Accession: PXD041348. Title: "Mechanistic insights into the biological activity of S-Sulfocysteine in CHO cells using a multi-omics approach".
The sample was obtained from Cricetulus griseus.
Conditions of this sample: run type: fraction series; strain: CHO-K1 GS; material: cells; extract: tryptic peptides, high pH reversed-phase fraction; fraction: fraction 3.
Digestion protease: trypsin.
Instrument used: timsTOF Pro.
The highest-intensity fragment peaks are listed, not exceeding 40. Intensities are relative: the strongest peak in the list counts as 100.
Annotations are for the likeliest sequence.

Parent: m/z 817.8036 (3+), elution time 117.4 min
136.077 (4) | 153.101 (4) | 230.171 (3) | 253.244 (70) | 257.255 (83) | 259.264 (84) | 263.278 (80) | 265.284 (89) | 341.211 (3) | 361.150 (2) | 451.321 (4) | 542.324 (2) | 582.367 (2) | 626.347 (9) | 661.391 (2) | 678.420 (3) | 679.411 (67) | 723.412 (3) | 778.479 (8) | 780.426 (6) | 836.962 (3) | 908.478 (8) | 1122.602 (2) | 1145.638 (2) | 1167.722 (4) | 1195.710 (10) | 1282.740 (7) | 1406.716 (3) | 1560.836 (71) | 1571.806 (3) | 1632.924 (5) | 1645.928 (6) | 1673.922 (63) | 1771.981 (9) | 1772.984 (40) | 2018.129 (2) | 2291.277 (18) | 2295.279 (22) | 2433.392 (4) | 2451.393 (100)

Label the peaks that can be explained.
m/z 451.321: y1
m/z 582.367: y2
m/z 679.411: y3
m/z 778.479: y4
m/z 2018.129: y12
m/z 1195.710: b5
m/z 1282.740: b6
m/z 723.412: b7++
m/z 1560.836: b8
m/z 1673.922: b9
m/z 1772.984: b10
m/z 1167.722: a5
m/z 1645.928: a9
m/z 2451.393: parent
m/z 136.077: immonium Y

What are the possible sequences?
1) (tmtpro)-EK(tmtpro)ESLSYDLVPMK(tmtpro) | 99%

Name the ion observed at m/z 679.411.
The ion observed at m/z 679.411 is y3. It represents the last 3 residues (PMK), charge 1+.

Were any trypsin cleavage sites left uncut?
n = 1; after K2.